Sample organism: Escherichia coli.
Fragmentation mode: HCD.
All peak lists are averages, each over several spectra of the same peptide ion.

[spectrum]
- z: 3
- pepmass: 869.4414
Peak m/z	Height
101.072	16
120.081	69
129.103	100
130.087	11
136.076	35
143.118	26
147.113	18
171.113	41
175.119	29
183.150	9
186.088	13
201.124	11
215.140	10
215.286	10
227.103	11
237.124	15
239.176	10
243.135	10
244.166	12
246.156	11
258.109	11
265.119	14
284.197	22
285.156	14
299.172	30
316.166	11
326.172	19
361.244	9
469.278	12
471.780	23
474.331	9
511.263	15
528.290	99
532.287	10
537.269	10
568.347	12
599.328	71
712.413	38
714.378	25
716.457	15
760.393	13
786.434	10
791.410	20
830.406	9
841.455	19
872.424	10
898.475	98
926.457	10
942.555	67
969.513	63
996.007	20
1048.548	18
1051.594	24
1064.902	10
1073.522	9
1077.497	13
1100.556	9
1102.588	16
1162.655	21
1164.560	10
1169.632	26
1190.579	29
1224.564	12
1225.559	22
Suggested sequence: YTPLDGLTN(deam)SQFVSIAGEIAPQQR
Posterior probability: 80%
Not ruled out: YTPLDGLTNSQ(deam)FVSIAGEIAPQQR, 5%
The doubt is over which residue is modified.
Marked peaks for the leading candidate: 101.07 is Q immonium, 120.08 is F immonium, 136.08 is Y immonium, 143.12 is GL-CO internal, 171.11 is GL internal, 175.12 is y1, 201.12 is SI internal, 215.14 is LT internal, 237.12 is a2, 243.14 is EI internal, 258.11 is AGE internal, 265.12 is b2, 326.17 is PLD internal, 511.26 is y4-NH3, 528.29 is y4, 599.33 is y5, 712.41 is y6, 760.39 is b7, 841.46 is y7, 898.48 is y8, 969.51 is y9, 1169.63 is y11